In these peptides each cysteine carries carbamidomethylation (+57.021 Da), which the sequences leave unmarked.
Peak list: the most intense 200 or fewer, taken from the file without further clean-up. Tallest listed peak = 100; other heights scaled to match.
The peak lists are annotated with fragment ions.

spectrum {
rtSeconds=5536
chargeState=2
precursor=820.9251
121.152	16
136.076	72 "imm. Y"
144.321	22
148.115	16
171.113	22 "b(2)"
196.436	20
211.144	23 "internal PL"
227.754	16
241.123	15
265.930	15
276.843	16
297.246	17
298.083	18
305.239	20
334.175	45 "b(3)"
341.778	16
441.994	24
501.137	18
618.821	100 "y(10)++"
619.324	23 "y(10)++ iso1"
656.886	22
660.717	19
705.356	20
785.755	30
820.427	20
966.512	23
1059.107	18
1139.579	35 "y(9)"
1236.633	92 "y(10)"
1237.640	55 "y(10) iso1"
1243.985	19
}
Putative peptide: VAYAPPLFNQTYTR
Match confidence: fairly confident, 90%
Lower-ranked matches: nothing close
Explained intensity: 53% | Bonds covered: 4 of 13 | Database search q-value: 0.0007 | Source protein: Protein FAM151A (FAM151A, A0A671XTI7) | Position in protein: 128-141 | Precursor neutral mass: 1639.836 Da | Residues the ladder does not order: V1-A2, P6-R14

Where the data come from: Taxon: Sparus aurata. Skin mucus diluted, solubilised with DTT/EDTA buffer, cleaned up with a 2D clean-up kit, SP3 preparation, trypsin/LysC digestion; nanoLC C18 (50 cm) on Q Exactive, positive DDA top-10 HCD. Recorded for this sample: material: skin mucus; treatment: hypoxia. The digest was prepared with trypsin. Spectrometer: Q Exactive.